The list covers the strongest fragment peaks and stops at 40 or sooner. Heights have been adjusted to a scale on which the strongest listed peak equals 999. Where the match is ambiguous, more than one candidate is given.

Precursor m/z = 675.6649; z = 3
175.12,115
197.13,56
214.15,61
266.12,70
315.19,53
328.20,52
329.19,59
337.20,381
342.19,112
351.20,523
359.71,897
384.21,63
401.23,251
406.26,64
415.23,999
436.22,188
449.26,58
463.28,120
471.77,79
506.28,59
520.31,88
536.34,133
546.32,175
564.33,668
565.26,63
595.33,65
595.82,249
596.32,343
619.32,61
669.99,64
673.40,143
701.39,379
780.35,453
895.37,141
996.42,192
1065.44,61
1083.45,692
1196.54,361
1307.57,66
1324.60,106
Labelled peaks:
- 175.12: y1
- 436.22: y4
- 565.26: y5
- 780.35: y7
- 895.37: y8
- 996.42: y9
- 1083.45: y10
- 1196.54: y11
- 1324.60: y12
- 406.26: b1
- 463.28: b2
- 564.33: b3
- 701.39: b4
- 351.20: b4(2+)
- 415.23: b5(2+)
- 471.77: b6(2+)
- 1065.44: y10-H2O
- 1307.57: y12-NH3
- 546.32: b3-H2O
- 342.19: b4-H2O(2+)
- 506.28: b7-H2O(2+)
- 536.34: a3
- 673.40: a4
- 669.99: prec-NH3(3+)
- 266.12: int HQ
Rank 1: [+304.2071]-TGTHQISTDSQESSSR
Match probability: 99%
Bond coverage: 12 of 15
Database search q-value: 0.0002
Observed mass: 2023.973 Da
Residues whose order the peaks leave open: S10-Q11

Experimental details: Organism: Rattus norvegicus. The proteins underwent trypsin digestion. Instrument and fragmentation method: Orbitrap Fusion, HCD.